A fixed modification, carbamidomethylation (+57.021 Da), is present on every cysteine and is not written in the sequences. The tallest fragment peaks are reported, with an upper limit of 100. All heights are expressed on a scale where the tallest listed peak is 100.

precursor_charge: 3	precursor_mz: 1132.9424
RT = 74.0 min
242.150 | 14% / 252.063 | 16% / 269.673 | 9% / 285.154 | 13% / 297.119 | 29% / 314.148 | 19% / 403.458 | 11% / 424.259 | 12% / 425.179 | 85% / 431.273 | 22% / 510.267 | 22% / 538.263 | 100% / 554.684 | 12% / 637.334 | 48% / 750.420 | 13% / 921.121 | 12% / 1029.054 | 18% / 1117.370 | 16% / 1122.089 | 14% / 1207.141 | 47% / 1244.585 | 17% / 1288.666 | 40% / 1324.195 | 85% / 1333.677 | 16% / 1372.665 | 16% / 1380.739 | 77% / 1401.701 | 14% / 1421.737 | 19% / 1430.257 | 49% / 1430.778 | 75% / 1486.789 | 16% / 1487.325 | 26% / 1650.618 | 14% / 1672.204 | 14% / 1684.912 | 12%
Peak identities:
y3 431.27
y12 1486.79
y17(2+) 1029.05
y19(2+) 1122.09
y21(2+) 1207.14
y22(2+) 1288.67
y23(2+) 1324.20
y24(2+) 1380.74
y25(2+) 1430.26
b3 297.12
b4 425.18
b5 538.26
b6 637.33
b7 750.42
y25-NH3(2+) 1421.74
a5 510.27
int(QL) 242.15
int(GQQ) 314.15
Suggested sequence: [Gln->pyro-Glu]-QGQQLVLAYGLADSVRVEIADLIMHFDQKR [probable]
Calculated monoisotopic mass: 3395.7660 Da
Error: +11.6 ppm
Share of listed intensity explained: 70%
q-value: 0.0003
Residues whose order the peaks leave open: Q1-Q3, G10-L11, A12-D13, S14-E18, I19-D27, Q28-R30

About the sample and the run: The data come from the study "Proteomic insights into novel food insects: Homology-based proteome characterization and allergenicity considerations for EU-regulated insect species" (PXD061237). Recorded for this sample: material: dried whole insect powder. Cleavage enzyme: trypsin. The spectra were recorded on Q Exactive HF.